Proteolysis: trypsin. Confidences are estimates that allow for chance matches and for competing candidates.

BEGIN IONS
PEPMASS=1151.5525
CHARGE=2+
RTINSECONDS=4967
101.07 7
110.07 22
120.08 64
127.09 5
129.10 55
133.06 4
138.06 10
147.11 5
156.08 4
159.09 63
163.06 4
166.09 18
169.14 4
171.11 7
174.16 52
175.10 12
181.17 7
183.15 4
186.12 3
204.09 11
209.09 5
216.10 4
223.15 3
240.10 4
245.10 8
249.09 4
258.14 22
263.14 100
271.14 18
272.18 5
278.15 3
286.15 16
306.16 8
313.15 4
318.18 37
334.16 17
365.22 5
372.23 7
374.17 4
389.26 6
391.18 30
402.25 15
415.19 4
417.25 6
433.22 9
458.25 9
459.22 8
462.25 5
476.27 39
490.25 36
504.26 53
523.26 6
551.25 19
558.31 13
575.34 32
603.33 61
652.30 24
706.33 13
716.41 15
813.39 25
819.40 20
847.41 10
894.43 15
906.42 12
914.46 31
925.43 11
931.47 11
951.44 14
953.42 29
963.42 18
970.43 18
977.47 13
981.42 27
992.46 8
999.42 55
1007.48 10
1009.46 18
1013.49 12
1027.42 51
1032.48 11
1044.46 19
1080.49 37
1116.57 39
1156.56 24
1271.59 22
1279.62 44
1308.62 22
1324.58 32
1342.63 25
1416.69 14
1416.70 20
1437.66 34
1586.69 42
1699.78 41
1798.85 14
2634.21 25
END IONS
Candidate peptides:
1. LGFWVIDEADLETHGVQEPF - 99%
Modified residues: none | Elemental formula: C107H152N24O33 | Monoisotopic mass: 2301.0954 Da | Intensity explained: 41% | Bond coverage: 11 of 19 | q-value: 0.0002 | Neutral mass: 2301.090 Da | Order not fixed by the main ion series: L1-G2, D7-E8, L11-T13, H14-E18
Peak labels: 101.07 is imm(Q), 110.07 is imm(H), 120.08 is imm(F), 159.09 is imm(W), 166.09 is y1, 171.11 is b2, 263.14 is y2, 318.18 is b3, 374.17 is y3-H2O, 391.18 is internal GFW, 433.22 is internal FWV, 476.27 is a4, 490.25 is internal GFWV, 504.26 is b4, 575.34 is a5, 603.33 is b5, 716.41 is b6, 813.39 is y7, 1156.56 is y10, 1271.59 is y11, 1342.63 is y12, 1586.69 is y14, 1699.78 is y15, 1798.85 is y16